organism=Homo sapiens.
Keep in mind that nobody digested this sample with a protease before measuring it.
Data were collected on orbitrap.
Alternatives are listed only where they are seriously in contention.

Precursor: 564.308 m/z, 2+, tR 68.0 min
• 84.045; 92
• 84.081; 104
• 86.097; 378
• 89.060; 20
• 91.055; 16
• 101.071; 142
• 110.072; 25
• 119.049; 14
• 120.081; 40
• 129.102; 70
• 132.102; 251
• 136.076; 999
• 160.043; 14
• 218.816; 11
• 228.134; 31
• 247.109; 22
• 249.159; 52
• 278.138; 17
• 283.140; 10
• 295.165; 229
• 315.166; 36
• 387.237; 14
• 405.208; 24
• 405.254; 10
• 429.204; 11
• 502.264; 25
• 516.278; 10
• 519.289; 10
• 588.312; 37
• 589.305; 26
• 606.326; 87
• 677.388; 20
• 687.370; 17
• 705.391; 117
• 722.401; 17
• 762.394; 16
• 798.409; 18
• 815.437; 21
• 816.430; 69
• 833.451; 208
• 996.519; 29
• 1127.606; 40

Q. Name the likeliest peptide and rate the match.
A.
- KYLNSVQYI - very high

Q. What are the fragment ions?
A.
m/z 136.076: imm Y
m/z 86.097: imm L/I
m/z 132.102: y1
m/z 295.165: y2
m/z 833.451: b7
m/z 101.071: imm Q
m/z 705.391: b6
m/z 84.081: imm K-NH3
m/z 84.045: imm Q-NH3
m/z 606.326: b5
m/z 816.430: b7-NH3
m/z 1127.606: precursor
m/z 588.312: b5-H2O
m/z 315.166: int. LNS
m/z 228.134: int. LN
m/z 996.519: b8
m/z 589.305: b5-NH3
m/z 502.264: b4-NH3
m/z 815.437: b7-H2O
m/z 687.370: b6-H2O
m/z 387.237: b3-H2O
m/z 405.254: b3
m/z 519.289: b4

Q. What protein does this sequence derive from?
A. Ras-specific guanine nucleotide-releasing factor RalGPS2 (RALGPS2, Q86X27), residues 258 to 266.